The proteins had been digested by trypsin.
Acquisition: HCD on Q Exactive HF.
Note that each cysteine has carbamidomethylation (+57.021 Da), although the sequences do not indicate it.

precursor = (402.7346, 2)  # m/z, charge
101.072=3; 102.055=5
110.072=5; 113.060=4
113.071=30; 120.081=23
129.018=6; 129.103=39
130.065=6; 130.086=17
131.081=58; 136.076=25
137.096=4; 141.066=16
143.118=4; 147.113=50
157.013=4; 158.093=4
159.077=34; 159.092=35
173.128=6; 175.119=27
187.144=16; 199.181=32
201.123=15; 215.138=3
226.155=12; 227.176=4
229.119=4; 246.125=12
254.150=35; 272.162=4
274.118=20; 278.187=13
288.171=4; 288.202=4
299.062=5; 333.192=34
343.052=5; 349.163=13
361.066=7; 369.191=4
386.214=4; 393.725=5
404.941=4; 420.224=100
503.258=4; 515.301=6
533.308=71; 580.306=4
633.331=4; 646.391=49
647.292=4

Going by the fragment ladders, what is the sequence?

In neutral form, the 2+ precursor at m/z 402.7346 has a mass of 803.455 Da.

Stepping through the y ions from the C-terminus, beginning from water plus a proton (19.018):
y1 147.113: +128.095 = K
y2 333.192: +186.079 = W
y3 420.224: +87.032 = S
y4 533.308: +113.084 = L/I
y5 646.391: +113.083 = L/I
Beyond the last y ion, up to the whole peptide (MH+): 158.07 = tentatively A + S, or G + T, order unknown

b fragments, read from the N-terminus, starting with one proton (1.007):
b2 159.077: +158.070 = tentatively A + S, or G + T, order unknown
b3 272.162: +113.085 = L/I

Partial sequence: {158.070}LLSWK. I and L are not distinguished.

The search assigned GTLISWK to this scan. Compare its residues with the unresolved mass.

158.070 = GT (calculated 158.069)
The peptide's calculated mass is 803.454 Da.

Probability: 99%
Fragment matches: 420.22 y3, 533.31 y4, 131.08 a2, 147.11 y1, 646.39 y5, 129.10 y1-18, 159.09 W immonium, 254.15 b3-18, 333.19 y2, 159.08 b2, 199.18 int(LI-28), 274.12 int(SW), 130.09 y1-17, 187.14 int(TL-28), 141.07 b2-18, 201.12 int(IS), 246.13 int(SW-28), 173.13 int(IS-28), 515.30 y4-18, 393.73 prec-18^2, 272.16 b3, 227.18 int(LI), 215.14 int(TL)